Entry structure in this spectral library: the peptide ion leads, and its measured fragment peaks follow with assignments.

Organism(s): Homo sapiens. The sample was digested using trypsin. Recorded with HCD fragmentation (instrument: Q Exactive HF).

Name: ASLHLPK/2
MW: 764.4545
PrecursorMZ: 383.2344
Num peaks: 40
120.08 13
129.10 51 y1-H2O
130.09 28 y1-NH3
131.08 27 a2
136.08 6
147.11 40 y1
159.08 22 b2
173.13 34 int. SL-CO
201.12 5 int. SL
210.03 10
223.16 33 int. LH-CO
226.16 29 y2-H2O
234.12 9
244.17 99 y2
247.66 36 y4(2+)
251.15 100 int. LH
254.15 6 b3-H2O
284.17 6
304.20 21 y5(2+)
320.17 16 int. SLH-H2O
338.18 54 int. SLH
338.71 5 y6-H2O(2+)
341.22 19
347.72 34 y6(2+)
348.17 8
352.71 5
357.25 39 y3
364.23 52 int. LHL
374.23 5 precursor-H2O(2+)
381.22 20 a4
391.21 5 b4-H2O
409.22 36 b4
423.27 7
451.27 36 int. SLHL
461.25 6
494.31 46 y4
504.29 5 b5-H2O
522.30 23 b5
607.39 21 y5
694.42 23 y6
Estimated probability: 99%